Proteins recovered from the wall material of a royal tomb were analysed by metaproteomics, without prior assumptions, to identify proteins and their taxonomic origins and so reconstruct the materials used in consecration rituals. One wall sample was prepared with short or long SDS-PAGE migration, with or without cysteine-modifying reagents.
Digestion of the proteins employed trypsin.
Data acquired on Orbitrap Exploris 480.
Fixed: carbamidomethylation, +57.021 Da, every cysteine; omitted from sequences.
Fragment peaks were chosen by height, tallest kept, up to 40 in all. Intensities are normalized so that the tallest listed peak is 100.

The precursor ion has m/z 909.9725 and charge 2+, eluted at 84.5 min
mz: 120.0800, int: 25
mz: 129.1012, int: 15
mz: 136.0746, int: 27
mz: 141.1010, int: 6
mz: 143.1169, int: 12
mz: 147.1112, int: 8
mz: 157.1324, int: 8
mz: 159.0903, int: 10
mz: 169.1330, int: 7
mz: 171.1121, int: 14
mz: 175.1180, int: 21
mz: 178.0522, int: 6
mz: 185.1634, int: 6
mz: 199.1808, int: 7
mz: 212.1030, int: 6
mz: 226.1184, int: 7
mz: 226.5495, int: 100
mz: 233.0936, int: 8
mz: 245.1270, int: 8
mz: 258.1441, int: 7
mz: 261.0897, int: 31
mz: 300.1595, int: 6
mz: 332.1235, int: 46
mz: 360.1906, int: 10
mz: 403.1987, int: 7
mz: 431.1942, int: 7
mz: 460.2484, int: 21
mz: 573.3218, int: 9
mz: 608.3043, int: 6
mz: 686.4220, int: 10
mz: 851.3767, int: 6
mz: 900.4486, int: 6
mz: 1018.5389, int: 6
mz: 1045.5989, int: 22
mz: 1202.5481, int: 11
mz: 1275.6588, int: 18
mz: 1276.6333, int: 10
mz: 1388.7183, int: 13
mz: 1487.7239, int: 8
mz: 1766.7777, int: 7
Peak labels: y1 +K = 147.1112 | y9 = 1045.5989 | y11 +DD = 1275.6588 | y12 +L = 1388.7183 | b2 +ME = 261.0897 | b3 +A = 332.1235 | b4 +V = 431.1942 | b13 = 1487.7239 | y1-H2O = 129.1012 | a2 = 233.0936 | a4 = 403.1987 | immonium Y = 136.0746
Top candidate: MEAVLDDPYILINQGK (confidence 90%)
Modifications: none
Elemental formula: C81H131N19O26S
Error: +3.9 ppm
Explained intensity: 37%
Backbone bonds with an ion: 7 of 15
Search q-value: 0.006
Neutral mass: 1817.930 Da